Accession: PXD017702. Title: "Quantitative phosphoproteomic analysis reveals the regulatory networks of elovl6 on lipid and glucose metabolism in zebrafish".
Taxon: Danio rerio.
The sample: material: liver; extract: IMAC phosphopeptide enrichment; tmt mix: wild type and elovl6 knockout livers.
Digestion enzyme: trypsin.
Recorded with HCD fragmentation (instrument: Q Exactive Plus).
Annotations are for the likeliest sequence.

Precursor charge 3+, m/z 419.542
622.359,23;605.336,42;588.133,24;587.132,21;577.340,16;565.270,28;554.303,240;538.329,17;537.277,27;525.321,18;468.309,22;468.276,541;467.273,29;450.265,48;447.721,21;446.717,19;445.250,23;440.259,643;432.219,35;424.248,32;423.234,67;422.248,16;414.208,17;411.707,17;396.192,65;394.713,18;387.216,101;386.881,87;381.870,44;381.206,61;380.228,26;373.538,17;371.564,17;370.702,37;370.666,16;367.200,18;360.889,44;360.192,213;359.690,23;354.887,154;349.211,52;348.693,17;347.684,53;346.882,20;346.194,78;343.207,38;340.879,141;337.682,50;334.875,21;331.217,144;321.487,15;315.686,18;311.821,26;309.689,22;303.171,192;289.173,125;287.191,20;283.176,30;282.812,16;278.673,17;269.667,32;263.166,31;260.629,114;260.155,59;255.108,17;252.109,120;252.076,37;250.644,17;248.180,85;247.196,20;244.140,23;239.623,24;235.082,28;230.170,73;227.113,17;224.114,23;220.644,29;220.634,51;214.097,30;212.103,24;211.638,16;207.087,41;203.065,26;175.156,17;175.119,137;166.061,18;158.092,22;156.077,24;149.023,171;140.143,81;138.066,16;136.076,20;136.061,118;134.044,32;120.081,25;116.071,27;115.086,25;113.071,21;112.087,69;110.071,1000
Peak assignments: y1 (175.12) | b1 (331.22) | b2 (468.28) | b3 (605.34) | b3²⁺ (303.17) | b4²⁺ (360.19) | y1-NH3 (158.09) | y2-H3PO4 (244.14) | y3-H3PO4 (343.21) | y4-H3PO4 (440.26) | y4-H3PO4²⁺ (220.63) | y5-H3PO4 (554.30) | b2-H2O (450.27) | a3 (577.34) | precursor-H3PO4³⁺ (386.88) | internal NP (212.10) | internal HN-CO (224.11) | internal HN (252.11) | immonium H (110.07) | immonium R-NH3 (112.09) | intact tag (230.17) | precursor-H3PO4³⁺+i (387.22)
Leading candidate: [TMT6plex]-THHNPVS[Phospho]R
Chance of being right: 99%
Formula: C47[13C]4H83N17[15N]O17P
Theoretical neutral mass: 1255.6026 Da
Explained intensity: 57%
Bond coverage: 5 of 7
Source protein: Uncharacterized protein wipf3 isoform X1 (wipf3, A0AB32TA14)
Residues: 134-141
Precursor neutral mass: 1255.604 Da